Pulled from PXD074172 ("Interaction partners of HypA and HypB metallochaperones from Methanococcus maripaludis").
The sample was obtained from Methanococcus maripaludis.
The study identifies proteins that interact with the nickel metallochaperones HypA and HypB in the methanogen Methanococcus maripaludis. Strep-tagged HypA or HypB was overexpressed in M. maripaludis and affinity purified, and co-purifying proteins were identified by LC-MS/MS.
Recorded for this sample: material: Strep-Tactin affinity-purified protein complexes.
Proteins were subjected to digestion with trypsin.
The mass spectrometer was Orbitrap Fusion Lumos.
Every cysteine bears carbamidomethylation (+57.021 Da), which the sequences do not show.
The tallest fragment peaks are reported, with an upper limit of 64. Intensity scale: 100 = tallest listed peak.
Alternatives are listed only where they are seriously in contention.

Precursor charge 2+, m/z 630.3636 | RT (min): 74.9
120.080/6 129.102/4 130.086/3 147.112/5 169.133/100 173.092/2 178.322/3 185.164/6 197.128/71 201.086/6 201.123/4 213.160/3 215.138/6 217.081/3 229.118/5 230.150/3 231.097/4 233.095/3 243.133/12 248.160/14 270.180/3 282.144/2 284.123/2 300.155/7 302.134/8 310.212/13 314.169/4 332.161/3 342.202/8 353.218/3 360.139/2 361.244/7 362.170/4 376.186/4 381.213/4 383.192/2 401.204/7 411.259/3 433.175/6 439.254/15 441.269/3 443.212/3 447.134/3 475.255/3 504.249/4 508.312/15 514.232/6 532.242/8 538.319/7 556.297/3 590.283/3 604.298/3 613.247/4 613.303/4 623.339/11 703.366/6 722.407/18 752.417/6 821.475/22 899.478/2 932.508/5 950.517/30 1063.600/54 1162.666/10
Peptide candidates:
1. PVIEVVDFLTK (99%)
Mods: none
Calculated monoisotopic mass: 1258.7173 Da
Explained intensity: 81%
Backbone bonds with an ion: 10 of 10
Observed mass: 1258.713 Da
Stretches of unproven order: none
What each peak is:
mz,ion
169.13,a2
197.13,b2
1063.60,y9
950.52,y8
821.48,y7
722.41,y6
508.31,y4
439.25,b4
248.16,y2
310.21,b3
243.13,internal-IE
623.34,y5
1162.67,y10
342.20,internal-VIE
361.24,y3
538.32,b5
120.08,imm(F)
215.14,internal-LT
185.16,internal-VI-28
752.42,b7
147.11,y1
229.12,internal-EV
932.51,y8-18
201.12,internal-EV-28
314.17,internal-VVD
362.17,internal-VDF
129.10,y1-18
376.19,internal-DFL
443.21,internal-EVVD
475.26,internal-VDFL
130.09,y1-17
441.27,internal-VIEV
230.15,y2-18
213.16,internal-VI
411.26,a4
899.48,b8